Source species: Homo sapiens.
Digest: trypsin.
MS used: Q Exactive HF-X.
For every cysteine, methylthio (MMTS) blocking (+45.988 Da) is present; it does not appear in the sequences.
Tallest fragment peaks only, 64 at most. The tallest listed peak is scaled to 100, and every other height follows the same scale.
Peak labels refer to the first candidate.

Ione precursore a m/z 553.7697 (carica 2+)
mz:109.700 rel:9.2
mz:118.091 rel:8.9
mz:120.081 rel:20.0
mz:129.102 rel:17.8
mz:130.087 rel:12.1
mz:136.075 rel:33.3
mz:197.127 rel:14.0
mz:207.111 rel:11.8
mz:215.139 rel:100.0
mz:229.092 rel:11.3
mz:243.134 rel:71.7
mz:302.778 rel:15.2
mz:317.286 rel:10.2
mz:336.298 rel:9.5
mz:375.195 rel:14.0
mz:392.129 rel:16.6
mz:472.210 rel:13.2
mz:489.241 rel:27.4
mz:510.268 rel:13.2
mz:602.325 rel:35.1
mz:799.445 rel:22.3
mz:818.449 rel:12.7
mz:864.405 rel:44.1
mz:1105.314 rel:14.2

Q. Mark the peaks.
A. 375.20 [y3]; 489.24 [y4]; 602.33 [y5]; 864.41 [y7]; 243.13 [b2]; 392.13 [b3]; 129.10 [y1-H2O]; 130.09 [y1-NH3]; 472.21 [y4-NH3]; 215.14 [a2]; 229.09 [internal NN]

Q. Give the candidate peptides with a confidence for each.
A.
- LECLLNNNK [0.99]

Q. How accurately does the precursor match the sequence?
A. Expected m/z 553.7703; deviation -1.0 ppm.

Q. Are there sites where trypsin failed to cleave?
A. Zero missed sites.